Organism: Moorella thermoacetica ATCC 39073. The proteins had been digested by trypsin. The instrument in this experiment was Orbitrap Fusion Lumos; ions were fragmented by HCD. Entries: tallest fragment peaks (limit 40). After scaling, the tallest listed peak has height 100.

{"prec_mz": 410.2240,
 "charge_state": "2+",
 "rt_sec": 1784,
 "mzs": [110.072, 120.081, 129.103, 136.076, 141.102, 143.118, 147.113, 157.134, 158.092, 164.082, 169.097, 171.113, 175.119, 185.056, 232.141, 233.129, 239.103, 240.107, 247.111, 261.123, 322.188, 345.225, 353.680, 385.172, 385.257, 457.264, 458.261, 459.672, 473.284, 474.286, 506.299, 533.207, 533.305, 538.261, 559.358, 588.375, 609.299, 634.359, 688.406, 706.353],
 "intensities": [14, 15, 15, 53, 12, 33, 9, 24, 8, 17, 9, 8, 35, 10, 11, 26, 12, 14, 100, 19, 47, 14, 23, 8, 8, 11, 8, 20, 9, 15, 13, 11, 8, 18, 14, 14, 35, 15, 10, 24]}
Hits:
* IM(+15.99)VDLGR | probable, 90%
* IPATDFR | outside chance, 5%
The evidence is split between these peptides.
PTMs: oxidation on M2
Chemical formula: C34H62N10O11S
Intensity explained: 21%
Cleavages seen: 5 of 6
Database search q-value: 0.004
Observed mass: 818.433 Da
Fragment assignments for the first candidate: y1 175.119; a2 233.129; y6 706.353; y6^2 353.680; b2 261.123; y3 345.225; y2 232.141; y1-NH3 158.092